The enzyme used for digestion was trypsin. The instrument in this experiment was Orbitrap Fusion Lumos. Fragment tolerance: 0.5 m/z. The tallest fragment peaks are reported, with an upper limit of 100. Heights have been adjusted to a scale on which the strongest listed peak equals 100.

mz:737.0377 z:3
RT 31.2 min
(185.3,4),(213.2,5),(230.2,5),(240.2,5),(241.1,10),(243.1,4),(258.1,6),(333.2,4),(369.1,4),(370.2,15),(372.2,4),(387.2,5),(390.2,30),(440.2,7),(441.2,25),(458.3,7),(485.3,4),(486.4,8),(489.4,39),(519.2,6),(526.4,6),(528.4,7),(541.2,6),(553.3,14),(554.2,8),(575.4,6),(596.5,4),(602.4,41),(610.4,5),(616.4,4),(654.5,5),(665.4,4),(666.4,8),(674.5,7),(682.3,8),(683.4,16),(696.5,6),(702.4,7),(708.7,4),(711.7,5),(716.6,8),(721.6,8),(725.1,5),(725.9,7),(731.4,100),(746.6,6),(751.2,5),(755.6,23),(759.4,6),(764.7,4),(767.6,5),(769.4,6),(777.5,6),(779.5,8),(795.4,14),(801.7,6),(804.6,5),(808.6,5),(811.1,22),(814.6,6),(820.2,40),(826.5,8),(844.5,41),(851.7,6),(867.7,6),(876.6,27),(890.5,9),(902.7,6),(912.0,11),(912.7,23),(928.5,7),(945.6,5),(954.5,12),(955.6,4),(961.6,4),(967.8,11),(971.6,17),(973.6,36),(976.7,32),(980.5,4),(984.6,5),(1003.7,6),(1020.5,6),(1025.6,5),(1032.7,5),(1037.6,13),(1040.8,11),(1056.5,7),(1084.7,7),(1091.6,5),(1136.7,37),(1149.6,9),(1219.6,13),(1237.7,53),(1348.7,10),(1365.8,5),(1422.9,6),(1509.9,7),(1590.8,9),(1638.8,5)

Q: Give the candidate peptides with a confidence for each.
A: QEEAIESGKTYELEIVGTGR
Certainty: 0.99

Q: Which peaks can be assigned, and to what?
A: {"y7+": 731.4, "y11+": 1237.7, "y6+": 602.4, "y8+": 844.5, "y15++": 820.2, "y5+": 489.4, "y10+": 1136.7, "y9+": 973.6, "y18++": 976.7, "y4+": 390.2, "y16++": 876.6, "b4-NH3+": 441.2, "y14++": 755.6, "y15-H2O++": 811.1, "y12++ or b12++": 683.4, "b3-NH3+": 370.2, "b5-H2O+": 553.3, "b14-H2O++": 795.4, "b11-NH3+ or y11-H2O+": 1219.6, "b9-H2O+": 954.5, "y18-H2O++": 967.8, "y17++": 912.0, "y19++": 1040.8, "y12-NH3+": 1348.7, "b2-NH3+": 241.1, "b14-NH3+": 1590.8, "b6-H2O+": 682.3, "b10-NH3+": 1056.5, "b4-H2O+": 440.2, "y14+": 1509.9, "b4+": 458.3, "b2+": 258.1, "b7-H2O+": 769.4, "y13+": 1422.9, "a7+": 759.4, "b14++": 804.6, "a2+": 230.2, "b3+": 387.2, "b2-H2O+": 240.2, "y15+": 1638.8, "b3-H2O+": 369.1, "y3+": 333.2}